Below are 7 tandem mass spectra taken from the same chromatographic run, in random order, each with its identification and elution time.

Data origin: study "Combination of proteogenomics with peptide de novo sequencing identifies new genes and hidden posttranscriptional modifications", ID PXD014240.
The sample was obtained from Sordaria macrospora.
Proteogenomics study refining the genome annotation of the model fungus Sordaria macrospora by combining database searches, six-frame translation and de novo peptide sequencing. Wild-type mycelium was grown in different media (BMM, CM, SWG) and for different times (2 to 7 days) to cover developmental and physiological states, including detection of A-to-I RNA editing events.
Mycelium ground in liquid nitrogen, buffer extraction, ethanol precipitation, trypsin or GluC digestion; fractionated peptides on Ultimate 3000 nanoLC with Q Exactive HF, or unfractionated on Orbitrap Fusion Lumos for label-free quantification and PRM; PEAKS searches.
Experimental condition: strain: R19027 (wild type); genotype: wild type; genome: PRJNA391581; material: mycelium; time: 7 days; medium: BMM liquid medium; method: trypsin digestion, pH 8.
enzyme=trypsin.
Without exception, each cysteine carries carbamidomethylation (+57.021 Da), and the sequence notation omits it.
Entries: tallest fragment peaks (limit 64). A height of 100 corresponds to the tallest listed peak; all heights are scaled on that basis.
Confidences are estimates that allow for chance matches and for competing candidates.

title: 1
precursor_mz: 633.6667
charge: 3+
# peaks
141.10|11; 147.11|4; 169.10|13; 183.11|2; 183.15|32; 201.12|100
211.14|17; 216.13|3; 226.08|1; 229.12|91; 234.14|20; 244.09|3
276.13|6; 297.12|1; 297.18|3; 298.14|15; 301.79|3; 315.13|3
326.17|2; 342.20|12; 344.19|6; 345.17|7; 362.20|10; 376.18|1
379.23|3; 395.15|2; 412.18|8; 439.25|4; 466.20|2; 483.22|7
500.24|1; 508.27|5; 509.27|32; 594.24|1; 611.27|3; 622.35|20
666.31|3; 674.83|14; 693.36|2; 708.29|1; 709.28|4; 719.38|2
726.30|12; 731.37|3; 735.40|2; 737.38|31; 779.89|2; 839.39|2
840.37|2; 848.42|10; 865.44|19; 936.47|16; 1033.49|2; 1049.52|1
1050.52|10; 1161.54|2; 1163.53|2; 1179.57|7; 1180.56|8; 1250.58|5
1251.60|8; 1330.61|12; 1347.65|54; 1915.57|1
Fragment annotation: y1 +K (147.11) | y2 +S (234.14) | y3 +Q (362.20) | y4 +F (509.27) | y5 +I (622.35) | y6 +D (737.38) | y7 +Q (865.44) | y8 +A (936.47) | y9 +N (1050.52) | y10 +E (1179.57) | y11 +A (1250.58) | y12 +P (1347.65) | b2 +DL (229.12) | b3 +L (342.20) | b4 +P (439.25) | y2-H2O (216.13) | y3-H2O (344.19) | y3-NH3 (345.17) | y6-H2O (719.38) | y7-NH3 (848.42) | y9-NH3 (1033.49) | y10-H2O (1161.54) | y12-NH3 (1330.61) | a2 (201.12) | internal PA-CO (141.10) | internal PA (169.10) | internal LP-CO (183.15) | internal LP (211.14) | internal EN-H2O (226.08) | internal EN (244.09) | internal FQ (276.13) | internal AEN-H2O (297.12) | internal PAE (298.14) | internal AEN (315.13) | internal DIF (376.18) | internal PLPA (379.23) | internal PAEN (412.18) | internal PAENA (483.22) | internal PLPAE (508.27) | internal PAENAQ (611.27)
Top hit: DLLPLPAENAQDIFQSK
Chance of being right: 99%
Recorded at 86.8 min

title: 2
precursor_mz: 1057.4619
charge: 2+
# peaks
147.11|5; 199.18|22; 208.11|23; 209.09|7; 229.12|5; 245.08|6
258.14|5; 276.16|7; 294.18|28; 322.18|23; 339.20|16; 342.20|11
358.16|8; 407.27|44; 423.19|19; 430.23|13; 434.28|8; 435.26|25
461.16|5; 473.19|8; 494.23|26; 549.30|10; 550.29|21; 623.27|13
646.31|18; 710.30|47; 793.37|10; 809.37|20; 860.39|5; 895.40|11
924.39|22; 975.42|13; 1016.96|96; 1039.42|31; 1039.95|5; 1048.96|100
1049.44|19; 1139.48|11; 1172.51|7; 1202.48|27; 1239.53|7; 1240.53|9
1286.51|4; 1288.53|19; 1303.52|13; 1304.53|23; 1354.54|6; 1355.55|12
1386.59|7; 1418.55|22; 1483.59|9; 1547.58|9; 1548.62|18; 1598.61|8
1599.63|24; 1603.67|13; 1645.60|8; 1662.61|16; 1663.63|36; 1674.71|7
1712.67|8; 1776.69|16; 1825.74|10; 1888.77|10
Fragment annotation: y2 +EK (276.16) | y3 +M(+15.99) (423.19) | y4 +A (494.23) | y5 +E (623.27) | y6 +S (710.30) | y7 +V (809.37) | y8 +D (924.39) | y9 +D (1039.42) | y10 +Y (1202.48) | y11 +T (1303.52) | y12 +D (1418.55) | y13 +E (1547.58) | y14 +D (1662.61) | y16 +II (1888.77) | b3 +QPI (339.20) | y2-H2O (258.14) | y4-CH4SO (430.23) | y9-CH4SO (975.42) | y11-NH3 (1286.51) | y14-NH3 (1645.60) | b2-H2O (208.11) | b2-NH3 (209.09) | b3-NH3 (322.18) | b4-H2O (434.28) | b4-NH3 (435.26) | b5-H2O (549.30) | b5-NH3 (550.29) | b7-H2O (793.37) | b8-NH3 (895.40) | b10-H2O (1172.51) | b11-NH3 (1288.53) | b12-H2O (1386.59) | b14-NH3 (1603.67) | b15-NH3 (1674.71) | precursor-NH3++ (1048.96) | internal ID (229.12) | internal DE (245.08) | internal IID (342.20) | internal IDE (358.16) | internal IDED (473.19)
Top hit: QPIIDEDTYDDVSEAM(+15.99)EK
Chance of being right: 99%
Recorded at 48.4 min

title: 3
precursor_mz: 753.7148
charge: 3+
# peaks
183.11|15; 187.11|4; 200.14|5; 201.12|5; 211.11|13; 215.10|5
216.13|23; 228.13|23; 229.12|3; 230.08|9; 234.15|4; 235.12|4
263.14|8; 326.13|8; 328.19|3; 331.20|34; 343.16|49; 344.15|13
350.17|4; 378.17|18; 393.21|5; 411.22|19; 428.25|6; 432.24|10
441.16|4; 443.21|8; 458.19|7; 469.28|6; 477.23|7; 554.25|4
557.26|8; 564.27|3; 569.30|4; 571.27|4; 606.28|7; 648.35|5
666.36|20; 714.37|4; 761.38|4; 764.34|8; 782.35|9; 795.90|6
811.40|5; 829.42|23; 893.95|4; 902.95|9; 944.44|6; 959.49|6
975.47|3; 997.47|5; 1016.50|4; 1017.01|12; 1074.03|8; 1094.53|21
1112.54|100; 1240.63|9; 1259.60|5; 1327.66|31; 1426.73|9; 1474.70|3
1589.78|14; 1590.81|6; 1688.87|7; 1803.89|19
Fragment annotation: y2 +SK (234.15) | y3 +P (331.20) | y4 +T (432.24) | y5 +H (569.30) | y6 +P (666.36) | y7 +Y (829.42) | y8 +D (944.44) | y10 +PA (1112.54) | y11 +K (1240.63) | y12 +S (1327.66) | y13 +V (1426.73) | y15 +VY (1688.87) | y16 +D (1803.89) | y18++ +DI (1016.50) | b2 +LN (228.13) | b3 +D (343.16) | b5 +ID (571.27) | y2-H2O (216.13) | y6-H2O (648.35) | y7-H2O (811.40) | y9-H2O (997.47) | y10-H2O (1094.53) | b2-NH3 (211.11) | b3-NH3 (326.13) | b5-NH3 (554.25) | a2 (200.14) | internal VS (187.11) | internal DV (215.10) | internal ND (230.08) | internal PH (235.12) | internal VY (263.14) | internal IDV (328.19) | internal YVS (350.17) | internal DVY (378.17) | internal DIDV (443.21) | internal NDID (458.19) | internal DVYV (477.23)
Top hit: LNDIDVYVSKPADYPHTPSK
Chance of being right: 99%
Recorded at 40.8 min

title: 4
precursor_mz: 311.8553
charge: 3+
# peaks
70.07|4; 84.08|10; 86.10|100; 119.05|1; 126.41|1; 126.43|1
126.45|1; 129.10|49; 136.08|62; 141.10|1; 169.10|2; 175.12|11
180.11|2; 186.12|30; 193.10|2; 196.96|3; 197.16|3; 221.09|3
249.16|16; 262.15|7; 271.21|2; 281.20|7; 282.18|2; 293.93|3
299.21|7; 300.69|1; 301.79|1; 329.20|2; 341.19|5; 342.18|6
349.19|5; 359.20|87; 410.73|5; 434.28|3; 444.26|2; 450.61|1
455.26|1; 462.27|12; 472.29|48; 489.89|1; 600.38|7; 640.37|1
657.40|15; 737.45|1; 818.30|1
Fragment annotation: y1 +R (175.12) | y2 +S (262.15) | y3 +P (359.20) | y3++ (180.11) | y4 +L (472.29) | y5 +K (600.38) | y5++ (300.69) | y6 +G (657.40) | y6++ (329.20) | y7++ +Y (410.73) | b4 (462.27) | y3-H2O (341.19) | y3-NH3 (342.18) | y4-NH3 (455.26) | b4-H2O (444.26) | a2 (249.16) | a4 (434.28) | internal GK (186.12) | internal YG-CO (193.10) | internal YG (221.09) | internal GKL (299.21) | internal YGK (349.19) | immonium P (70.07) | immonium K-NH3 (84.08) | immonium L/I (86.10) | immonium Y (136.08)
Top hit: LYGKLPSR
Chance of being right: 99%
Recorded at 12.5 min

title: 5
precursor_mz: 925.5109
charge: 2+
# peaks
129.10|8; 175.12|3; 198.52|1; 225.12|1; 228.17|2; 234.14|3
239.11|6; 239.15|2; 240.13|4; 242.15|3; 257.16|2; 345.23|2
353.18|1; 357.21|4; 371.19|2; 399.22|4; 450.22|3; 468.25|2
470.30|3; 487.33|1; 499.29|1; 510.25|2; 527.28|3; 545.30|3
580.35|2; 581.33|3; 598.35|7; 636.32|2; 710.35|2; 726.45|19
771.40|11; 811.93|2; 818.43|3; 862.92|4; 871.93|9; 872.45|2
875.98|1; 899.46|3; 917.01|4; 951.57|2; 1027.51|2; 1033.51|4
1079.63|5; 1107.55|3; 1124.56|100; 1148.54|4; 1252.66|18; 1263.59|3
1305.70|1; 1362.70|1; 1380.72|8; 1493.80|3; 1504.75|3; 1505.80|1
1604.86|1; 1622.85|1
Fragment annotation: y1 +R (175.12) | y3 +VA (345.23) | y5 +AE (545.30) | y7 +PE (771.40) | y8 +Q (899.46) | y9 +Q (1027.51) | y10 +P (1124.56) | y11 +K (1252.66) | y12 +Q (1380.72) | y13 +L (1493.80) | y14 +E (1622.85) | y14++ (811.93) | y15++ +K (875.98) | b2 +VK (228.17) | b3 +E (357.21) | b4 +L (470.30) | b5 +Q (598.35) | b6 +K (726.45) | b8 +PQ (951.57) | b9 +Q (1079.63) | b11 +PE (1305.70) | b13 +AE (1505.80) | b14 +V (1604.86) | y10-NH3 (1107.55) | y12-H2O (1362.70) | b5-H2O (580.35) | b5-NH3 (581.33) | precursor-NH3++ (917.01) | internal LQ (242.15) | internal QK (257.16) | internal ELQ-H2O (353.18) | internal ELQ (371.19) | internal KELQ (499.29)
Top hit: VKELQKPQQPEAEVAR
Chance of being right: 99%
Recorded at 13.5 min

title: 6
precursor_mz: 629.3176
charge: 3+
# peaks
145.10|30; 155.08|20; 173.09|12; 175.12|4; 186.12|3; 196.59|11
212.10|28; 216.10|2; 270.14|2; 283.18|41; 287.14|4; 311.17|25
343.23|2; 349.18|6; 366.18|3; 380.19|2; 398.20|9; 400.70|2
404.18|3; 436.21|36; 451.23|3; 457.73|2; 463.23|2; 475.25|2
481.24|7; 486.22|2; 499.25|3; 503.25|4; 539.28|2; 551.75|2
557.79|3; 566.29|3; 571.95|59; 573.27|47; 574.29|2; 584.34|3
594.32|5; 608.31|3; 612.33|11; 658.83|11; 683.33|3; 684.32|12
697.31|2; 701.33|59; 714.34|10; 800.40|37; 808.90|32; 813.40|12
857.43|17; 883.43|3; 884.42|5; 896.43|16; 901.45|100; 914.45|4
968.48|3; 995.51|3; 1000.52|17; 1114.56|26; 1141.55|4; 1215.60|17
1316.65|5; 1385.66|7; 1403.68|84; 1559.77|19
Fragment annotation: y1 +R (175.12) | y3 +SS (349.18) | y4 +S (436.21) | y5 +H (573.27) | y5++ (287.14) | y6 +Q (701.33) | y7 +V (800.40) | y7++ (400.70) | y8 +T (901.45) | y8++ (451.23) | y9 +V (1000.52) | y10 +N (1114.56) | y10++ (557.79) | y11 +T (1215.60) | y11++ (608.31) | y12 +T (1316.65) | y12++ (658.83) | y13 +S (1403.68) | y15 +GV (1559.77) | y16++ +G (808.90) | y17++ +P (857.43) | y17+++ (571.95) | b2 +TA (173.09) | b3 +P (270.14) | y8-H2O (883.43) | y8-NH3 (884.42) | b2-H2O (155.08) | b5-H2O (366.18) | a2 (145.10) | internal PGG (212.10) | internal TN (216.10) | internal PGGV (311.17) | internal PGGVS (398.20) | internal STTN (404.18)
Top hit: TAPGGVSTTNVTVQHSSSR
Chance of being right: 99%
Recorded at 16.6 min

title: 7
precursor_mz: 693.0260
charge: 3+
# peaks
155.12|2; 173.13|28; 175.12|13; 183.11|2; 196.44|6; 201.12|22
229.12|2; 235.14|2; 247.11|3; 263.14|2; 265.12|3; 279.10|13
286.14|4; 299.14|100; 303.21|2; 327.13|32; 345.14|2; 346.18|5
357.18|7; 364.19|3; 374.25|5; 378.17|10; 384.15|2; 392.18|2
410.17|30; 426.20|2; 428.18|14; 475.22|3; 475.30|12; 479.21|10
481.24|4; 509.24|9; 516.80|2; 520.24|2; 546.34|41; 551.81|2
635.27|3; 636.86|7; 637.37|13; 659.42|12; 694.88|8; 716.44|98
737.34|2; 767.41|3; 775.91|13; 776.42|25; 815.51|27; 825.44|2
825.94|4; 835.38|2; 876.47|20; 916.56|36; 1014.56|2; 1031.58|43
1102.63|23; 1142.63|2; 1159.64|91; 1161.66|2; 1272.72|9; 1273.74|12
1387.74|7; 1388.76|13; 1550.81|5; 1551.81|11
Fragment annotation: y1 +R (175.12) | y2 +K (303.21) | y3 +A (374.25) | y4 +T (475.30) | y5 +A (546.34) | y6 +I (659.42) | y7 +G (716.44) | y8 +V (815.51) | y9 +T (916.56) | y10 +D (1031.58) | y11 +A (1102.63) | y11++ (551.81) | y12 +G (1159.64) | y13 +L (1272.72) | y13++ (636.86) | y14 +D (1387.74) | y15 +Y (1550.81) | y15++ (775.91) | y16++ +V (825.44) | b2 +YY (327.13) | b3 +T (428.18) | y10-NH3 (1014.56) | b3-H2O (410.17) | b4-H2O (509.24) | a2 (299.14) | internal TV-CO (173.13) | internal TV-H2O (183.11) | internal TV (201.12) | internal DL (229.12) | internal VY-CO (235.14) | internal YT-H2O (247.11) | internal VY (263.14) | internal YT (265.12) | internal YD (279.10) | internal DLG (286.14) | internal GADT (345.14) | internal YTV-H2O (346.18) | internal DLGA (357.18) | internal YTV (364.19) | internal VYD (378.17) | internal YDL (392.18) | internal TVYD (479.21)
Top hit: YYTVYDLGADTVGIATAKR
Chance of being right: 99%
Recorded at 63.5 min